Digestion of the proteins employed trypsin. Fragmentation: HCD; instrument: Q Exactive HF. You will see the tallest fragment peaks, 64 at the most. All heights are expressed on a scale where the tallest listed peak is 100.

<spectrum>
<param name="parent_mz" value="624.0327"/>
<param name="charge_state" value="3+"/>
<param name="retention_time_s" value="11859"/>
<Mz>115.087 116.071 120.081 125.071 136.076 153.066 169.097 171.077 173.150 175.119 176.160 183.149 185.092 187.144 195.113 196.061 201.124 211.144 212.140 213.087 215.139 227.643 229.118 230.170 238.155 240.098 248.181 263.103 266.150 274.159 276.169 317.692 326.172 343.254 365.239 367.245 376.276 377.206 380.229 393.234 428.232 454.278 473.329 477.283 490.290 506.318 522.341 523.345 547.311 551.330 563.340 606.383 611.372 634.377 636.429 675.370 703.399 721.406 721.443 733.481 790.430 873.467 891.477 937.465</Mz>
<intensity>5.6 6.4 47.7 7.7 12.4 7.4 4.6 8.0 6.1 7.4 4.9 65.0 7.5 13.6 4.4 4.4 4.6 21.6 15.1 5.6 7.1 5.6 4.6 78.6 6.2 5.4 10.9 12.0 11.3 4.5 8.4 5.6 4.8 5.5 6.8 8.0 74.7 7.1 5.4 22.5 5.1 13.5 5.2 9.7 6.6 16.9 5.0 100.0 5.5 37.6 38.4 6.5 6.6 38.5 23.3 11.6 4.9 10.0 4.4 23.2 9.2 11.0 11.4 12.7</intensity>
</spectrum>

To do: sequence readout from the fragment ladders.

The 3+ precursor at m/z 624.0327 corresponds to a neutral mass of 1869.076 Da.

Here is the y series, read from the C-terminus and starting from water plus a proton (19.018):
y1 376.276: +357.258 = K(+229.16)
y2 523.345: +147.069 = F
y3 636.429: +113.084 = L/I
y4 733.481: +97.052 = P
Remainder from the last y ion to MH+: 1136.60 = a gap (residues unknown)

b series, reading in from the N-terminus, initial value a proton (1.007):
b1 393.234: +392.227 = Y with the terminal +229.16
b2 506.318: +113.084 = L/I
b3 563.340: +57.022 = G
b4 634.377: +71.037 = A
b5 721.406: +87.029 = S

Across the two ladders, b 721.406 to the complement of y 733.481: 416.20 = a gap (residues unknown)

So far the sequence reads [TMT6plex]-YLGAS<gap 416.20>PLFK[TMT6plex], with masses in place of the unread parts. L = Leu or Ile.

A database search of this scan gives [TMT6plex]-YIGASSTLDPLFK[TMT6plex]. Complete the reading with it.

STLD accounts for the 416.20 gap (calc. 416.191).
Whole peptide: calculated 1869.065 Da, measured 1869.076.

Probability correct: 99%
Fragment annotation: imm. F = 120.081 | imm. Y = 136.076 | internal-PL-CO = 183.149 | internal-DP-CO = 185.092 | internal-TL-CO = 187.144 | internal-LD-CO = 201.124 | internal-PL = 211.144 | internal-DP = 213.087 | internal-TL = 215.139 | internal-LD = 229.118 | tag ion = 230.170 | internal-LDP = 326.172 | a1 = 365.239 | y4^2+ = 367.245 | y1 = 376.276 | b1 = 393.234 | b2 = 506.318 | y2 = 523.345 | b3 = 563.340 | a4 = 606.383 | b4 = 634.377 | y3 = 636.429 | b5-H2O = 703.399 | b5 = 721.406 | y4 = 733.481 | b6-H2O = 790.430 | b7-H2O = 891.477